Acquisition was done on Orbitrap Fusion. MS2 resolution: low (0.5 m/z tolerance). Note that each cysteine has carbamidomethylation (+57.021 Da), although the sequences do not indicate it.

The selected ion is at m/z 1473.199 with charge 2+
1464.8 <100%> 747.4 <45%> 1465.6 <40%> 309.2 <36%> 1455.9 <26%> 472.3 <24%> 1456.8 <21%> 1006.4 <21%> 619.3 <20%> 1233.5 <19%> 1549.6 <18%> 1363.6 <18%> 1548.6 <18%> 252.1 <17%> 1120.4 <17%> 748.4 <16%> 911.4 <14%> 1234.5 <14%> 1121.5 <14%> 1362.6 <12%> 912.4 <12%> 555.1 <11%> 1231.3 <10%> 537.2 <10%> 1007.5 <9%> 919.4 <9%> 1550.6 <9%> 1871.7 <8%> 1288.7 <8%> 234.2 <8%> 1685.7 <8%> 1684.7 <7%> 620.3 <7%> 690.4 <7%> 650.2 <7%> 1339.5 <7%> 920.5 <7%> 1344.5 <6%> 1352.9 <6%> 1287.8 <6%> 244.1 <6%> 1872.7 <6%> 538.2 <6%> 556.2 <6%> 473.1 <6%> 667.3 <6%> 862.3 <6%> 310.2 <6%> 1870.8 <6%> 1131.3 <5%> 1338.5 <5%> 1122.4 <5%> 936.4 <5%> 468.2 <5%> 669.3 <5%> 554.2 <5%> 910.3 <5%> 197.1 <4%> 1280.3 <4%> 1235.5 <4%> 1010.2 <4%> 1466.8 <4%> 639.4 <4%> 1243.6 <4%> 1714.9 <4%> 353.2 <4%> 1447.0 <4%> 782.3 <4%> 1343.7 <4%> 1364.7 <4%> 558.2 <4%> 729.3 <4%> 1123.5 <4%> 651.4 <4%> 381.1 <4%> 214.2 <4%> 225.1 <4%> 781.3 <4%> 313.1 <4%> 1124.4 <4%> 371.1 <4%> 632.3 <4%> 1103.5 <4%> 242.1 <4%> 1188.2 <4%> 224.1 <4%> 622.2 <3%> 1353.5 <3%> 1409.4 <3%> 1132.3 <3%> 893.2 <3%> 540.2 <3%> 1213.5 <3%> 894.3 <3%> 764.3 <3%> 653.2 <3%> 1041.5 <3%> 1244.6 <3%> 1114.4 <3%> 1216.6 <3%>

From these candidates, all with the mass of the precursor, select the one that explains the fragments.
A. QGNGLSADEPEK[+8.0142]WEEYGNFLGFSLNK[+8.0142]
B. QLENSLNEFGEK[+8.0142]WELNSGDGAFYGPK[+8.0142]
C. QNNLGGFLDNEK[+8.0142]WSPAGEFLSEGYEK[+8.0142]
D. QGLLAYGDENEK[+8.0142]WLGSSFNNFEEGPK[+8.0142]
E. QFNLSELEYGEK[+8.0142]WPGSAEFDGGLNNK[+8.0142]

Chosen: B (QLENSLNEFGEK[+8.0142]WELNSGDGAFYGPK[+8.0142]).

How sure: 99%
Fragment assignments: 214.2 -> a2+; 224.1 -> b2-H2O+; 225.1 -> b2-NH3+; 234.2 -> y2-H2O+; 242.1 -> b2+; 252.1 -> y2+; 309.2 -> y3+; 353.2 -> b3-H2O+; 371.1 -> b3+; 468.2 -> b4-NH3+; 472.3 -> y4+; 473.1 -> y4+ 13C; 554.2 -> b5-H2O+; 555.1 -> b5-NH3+; 619.3 -> y5+; 620.3 -> y5+ 13C; 667.3 -> b6-H2O+; 690.4 -> y6+; 729.3 -> y7-H2O+; 747.4 -> y7+; 748.4 -> y7+ 13C; 781.3 -> b7-H2O+; 782.3 -> b7-NH3+; 862.3 -> y8+; 910.3 -> b8-H2O+; 911.4 -> b8-NH3+; 919.4 -> y9+; 920.5 -> y9+ 13C; 1006.4 -> y10+; 1007.5 -> y10+ 13C; 1114.4 -> b10-H2O+; 1120.4 -> y11+; 1121.5 -> y11+ 13C; 1216.6 -> y12-NH3+; 1231.3 -> y22++; 1233.5 -> y12+ or a11+; 1243.6 -> b11-H2O+; 1344.5 -> y13-H2O+; 1362.6 -> y13+; 1548.6 -> y14+; 1549.6 -> y14+ 13C; 1870.8 -> y17+